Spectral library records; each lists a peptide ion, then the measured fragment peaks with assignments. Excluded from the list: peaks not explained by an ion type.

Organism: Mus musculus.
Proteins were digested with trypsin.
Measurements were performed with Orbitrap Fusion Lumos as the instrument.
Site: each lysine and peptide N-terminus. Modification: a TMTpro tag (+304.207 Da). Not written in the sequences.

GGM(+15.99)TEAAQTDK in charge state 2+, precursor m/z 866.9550
m/z = 305.214, y = 36, assignment = intact tag
m/z = 362.235, y = 16, assignment = b(1)+
m/z = 419.256, y = 14, assignment = b(2)+
m/z = 451.319, y = 100, assignment = y(1)+
m/z = 502.294, y = 12, assignment = b(3)-CH4SO+
m/z = 566.345, y = 25, assignment = y(2)+
m/z = 603.339, y = 7, assignment = b(4)-CH4SO+
m/z = 667.393, y = 34, assignment = y(3)+
m/z = 732.383, y = 42, assignment = b(5)-CH4SO+
m/z = 795.451, y = 35, assignment = y(4)+
m/z = 796.380, y = 20, assignment = b(5)+
m/z = 803.419, y = 39, assignment = b(6)-CH4SO+
m/z = 874.456, y = 30, assignment = b(7)-CH4SO+
m/z = 937.525, y = 28, assignment = y(6)+
m/z = 1002.514, y = 33, assignment = b(8)-CH4SO+
m/z = 1048.554, y = 8, assignment = y(7)-H2O+
m/z = 1066.559, y = 30, assignment = y(7)+
m/z = 1103.561, y = 8, assignment = b(9)-CH4SO+
m/z = 1150.578, y = 9, assignment = y(8)-NH3+
m/z = 1167.607, y = 14, assignment = y(8)+
m/z = 1218.587, y = 41, assignment = b(10)-CH4SO+
m/z = 1282.586, y = 7, assignment = b(10)+
Match confidence: confident, 99%

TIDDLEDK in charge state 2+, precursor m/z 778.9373
m/z = 305.213, y = 74, assignment = intact tag
m/z = 406.260, y = 35, assignment = b(1)+
m/z = 451.318, y = 100, assignment = y(1)+
m/z = 519.345, y = 22, assignment = b(2)+
m/z = 566.345, y = 38, assignment = y(2)+
m/z = 634.371, y = 45, assignment = b(3)+
m/z = 695.387, y = 17, assignment = y(3)+
m/z = 749.398, y = 74, assignment = b(4)+
m/z = 808.471, y = 32, assignment = y(4)+
m/z = 862.480, y = 23, assignment = b(5)+
m/z = 923.498, y = 23, assignment = y(5)+
m/z = 991.523, y = 23, assignment = b(6)+
m/z = 1038.518, y = 16, assignment = y(6)+
m/z = 1106.549, y = 40, assignment = b(7)+
Match confidence: confident, 99%